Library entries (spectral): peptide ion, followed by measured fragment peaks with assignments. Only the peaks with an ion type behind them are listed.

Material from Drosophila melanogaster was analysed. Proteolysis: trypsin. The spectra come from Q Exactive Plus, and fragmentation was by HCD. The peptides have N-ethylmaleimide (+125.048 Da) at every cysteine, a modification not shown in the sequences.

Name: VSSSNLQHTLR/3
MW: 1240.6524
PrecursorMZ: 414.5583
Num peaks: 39
86.0971 999 L/I immonium
87.0560 176 N immonium
101.0714 89 Q immonium
110.0717 156 H immonium
112.0873 83 R-NH3 immonium
147.0767 132 internal-SS-CO
159.1130 428 a2
169.0974 59 b2-H2O
175.0714 123 internal-SS
175.1190 299 y1
187.1078 216 b2
200.1394 82 internal-NL-CO
202.0823 85 internal-SN
228.1335 35 internal-NL
242.1495 52 internal-LQ
256.1286 38 b3-H2O
270.1922 35 y2-H2O
288.2031 92 y2
289.1138 75 internal-SSN
315.1653 35 internal-SNL
356.1936 61 internal-NLQ
376.1467 52 internal-SSSN
384.2298 78 y6++
389.2505 189 y3
402.1974 51 internal-SSNL
441.2525 145 y7++
475.7626 58 y8-H2O++
484.7674 300 y8++
519.2808 109 y9-H2O++
526.3098 389 y4
528.2830 393 y9++
562.7944 95 y10-H2O++
563.2894 207 y10-NH3++
571.7997 694 y10++
637.3463 38 y5-NH3
654.3687 405 y5
767.4531 181 y6
881.4941 95 y7
968.5257 83 y8
Certainty: 0.99

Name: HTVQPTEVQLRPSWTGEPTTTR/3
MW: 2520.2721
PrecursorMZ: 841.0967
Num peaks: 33
173.1289 22 internal-TV-CO
175.1190 68 y1
183.1130 21 internal-TV-H2O
201.1235 49 internal-TV
211.1190 22 a2
228.1350 28 internal-VQ
239.1140 330 b2
242.1504 37 internal-QL
320.1715 27 b3-H2O
338.1817 87 b3
345.1572 33 internal-WTG
448.2309 49 b4-H2O
466.2419 172 b4
529.2397 22 internal-PSWTG
558.2925 25 y5-NH3
575.3148 91 y5
686.3469 22 y6-H2O
761.3754 22 y7
775.3754 25 b7-H2O
835.0953 999 precursor-H2O+++
864.9565 49 y15++
865.4639 64 y15++ M+1
964.9919 28 b17-H2O++
965.4812 25 b17-NH3++
973.9932 38 b17++
1028.5269 686 y18++
1048.5077 31 y9
1083.5490 29 y19-H2O++
1084.0464 85 y19-NH3++
1092.5553 239 y19++
1142.0919 527 y20++
1192.6161 243 y21++
1232.5939 51 y11
Certainty: 0.99

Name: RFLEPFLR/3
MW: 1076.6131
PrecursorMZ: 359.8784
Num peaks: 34
84.0451 521 E-H2O immonium
86.0971 730 L/I immonium
102.0555 979 E immonium
112.0873 74 R-NH3 immonium
120.0811 187 F immonium
129.1137 15 a1
157.1087 58 y1-H2O
158.0925 43 y1-NH3
175.1191 398 y1
209.1341 25 b3++
217.1337 110 internal-PF-CO
233.1650 56 internal-FL-CO
245.1284 113 internal-PF
261.1599 37 internal-FL
266.6658 585 y4++
271.1761 72 y2-NH3
273.6561 16 b4++
276.1821 113 a2
287.1506 35 b2-NH3
288.2032 324 y2
304.1769 539 b2
358.2111 20 internal-PFL
389.2660 430 a3
399.2504 43 b3-H2O
400.2340 33 b3-NH3
417.2610 929 b3
435.2716 488 y3
514.3153 15 y4-H2O
515.2985 54 y4-NH3
518.3085 144 a4
528.2932 42 b4-H2O
532.3247 999 y4
546.3038 446 b4
643.3570 150 b5
Certainty: 0.99

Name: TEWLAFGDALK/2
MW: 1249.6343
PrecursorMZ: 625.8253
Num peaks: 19
102.0556 104 E immonium
120.0811 547 F immonium
129.1025 215 y1-H2O
130.0865 94 y1-NH3
147.1129 194 y1
159.0918 959 W immonium
203.1027 652 a2
213.0870 349 b2-H2O
231.0977 999 b2
260.1966 153 y2
331.2339 91 y3
417.1771 344 b3
502.2654 167 y9-NH3++
503.2830 183 y5
530.2620 71 b4
650.3506 326 y6
721.3881 774 y7
834.4731 420 y8
1020.5510 495 y9
Certainty: 0.99

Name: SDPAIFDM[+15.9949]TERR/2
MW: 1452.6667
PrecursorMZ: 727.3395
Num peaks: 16
112.0872 23 R-NH3 immonium
120.0809 16 F immonium
175.1189 94 y1
331.2196 75 y2
371.1556 56 b4
484.2400 40 b5
544.2788 27 y4-NH3
594.3122 615 y10-CH4SO++
617.7975 31 y10-NH3++
626.3115 999 y10++
631.3021 16 b6
644.3455 33 y5-CH4SO
695.3416 704 precursor-CH4SO++
708.3483 43 y5
718.3354 39 precursor-H2O++
953.4105 21 y7-NH3
Certainty: 0.99